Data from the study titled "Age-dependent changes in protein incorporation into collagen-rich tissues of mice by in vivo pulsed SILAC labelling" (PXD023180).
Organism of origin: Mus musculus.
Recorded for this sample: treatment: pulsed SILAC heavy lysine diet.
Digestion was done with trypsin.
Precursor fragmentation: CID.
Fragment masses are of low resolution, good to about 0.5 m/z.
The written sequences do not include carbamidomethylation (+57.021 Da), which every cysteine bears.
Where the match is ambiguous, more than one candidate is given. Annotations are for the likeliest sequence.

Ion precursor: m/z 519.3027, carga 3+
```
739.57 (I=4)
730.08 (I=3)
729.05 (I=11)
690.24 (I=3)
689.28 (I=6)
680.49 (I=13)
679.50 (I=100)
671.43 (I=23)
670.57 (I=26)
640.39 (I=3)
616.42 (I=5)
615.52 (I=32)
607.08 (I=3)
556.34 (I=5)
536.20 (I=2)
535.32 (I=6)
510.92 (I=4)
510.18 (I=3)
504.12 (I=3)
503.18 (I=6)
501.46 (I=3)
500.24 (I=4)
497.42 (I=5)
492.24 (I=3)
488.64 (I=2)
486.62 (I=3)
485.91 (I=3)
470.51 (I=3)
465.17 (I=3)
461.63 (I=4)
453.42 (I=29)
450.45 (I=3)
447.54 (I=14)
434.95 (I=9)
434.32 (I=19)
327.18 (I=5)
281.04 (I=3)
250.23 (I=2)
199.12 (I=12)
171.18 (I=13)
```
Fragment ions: y2 at 250.23, y4 at 450.45, y8++ at 434.32, y10++ at 535.32, y11++ at 615.52, y12++ at 679.50, y12+++ at 453.42, y13++ at 729.05, b2 at 199.12, b3 at 327.18, b6 at 689.28, y12-H2O++ at 670.57, a2 at 171.18, b6 13C at 690.24
Proposed peptide: VVQCSDLGLK(+6)TVPK(+6)
Probability: 99%
PTMs: a heavy SILAC label on K10 and a heavy SILAC label on K14
Elemental formula: C55[13C]12H118N18O21S
Theoretical neutral mass: 1554.8842 Da
Error: +1.3 ppm
Protein: Biglycan (Bgn, P28653)
Species: Mus musculus
Precursor neutral mass: 1554.886 Da